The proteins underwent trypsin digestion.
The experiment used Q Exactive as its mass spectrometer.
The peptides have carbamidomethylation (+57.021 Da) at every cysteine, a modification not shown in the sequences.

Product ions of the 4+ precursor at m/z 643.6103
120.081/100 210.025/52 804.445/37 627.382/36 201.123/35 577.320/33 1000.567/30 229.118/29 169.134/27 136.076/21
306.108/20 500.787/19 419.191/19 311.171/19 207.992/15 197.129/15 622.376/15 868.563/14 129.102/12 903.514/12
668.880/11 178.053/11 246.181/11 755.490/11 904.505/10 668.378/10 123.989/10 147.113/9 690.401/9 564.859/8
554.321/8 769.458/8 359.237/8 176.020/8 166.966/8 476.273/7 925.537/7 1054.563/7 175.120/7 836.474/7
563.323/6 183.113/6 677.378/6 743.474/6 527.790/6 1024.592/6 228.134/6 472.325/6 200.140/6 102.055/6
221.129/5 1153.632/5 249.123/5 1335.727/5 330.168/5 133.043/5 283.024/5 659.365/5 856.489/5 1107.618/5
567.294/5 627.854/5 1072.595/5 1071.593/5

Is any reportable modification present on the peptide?
No, nothing to report.

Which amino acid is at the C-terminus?
Lysine [K].

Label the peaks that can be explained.
y1 +K 147.113, y2 +V 246.181, y4 +TE 476.273, y5 +T 577.320, y6 +I 690.401, y7 +N 804.445, y8 +V 903.514, y9 +P 1000.567, y9 2+ 500.787, y10 +A 1071.593, b2 +VE 229.118, b3 +T 330.168, b7 769.458, b10 +PGM 1054.563, b10 2+ 527.790, b11 +V 1153.632, b13 2+ +VT 677.378, y1-H2O 129.102, b13-H2O 1335.727, b13-H2O 2+ 668.378, a2 201.123, int PV-CO 169.134, int PV 197.129, int NI-CO 200.140, int TF-CO 221.129, int NI 228.134, int TF 249.123, int PVN 311.171, imm E 102.055, imm F 120.081, b13-H2O 2+ M+1 668.880, y10 M+1 1072.595

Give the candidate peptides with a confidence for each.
{"VETGILRPGMVVTFAPVNITTEVK": "very strong"}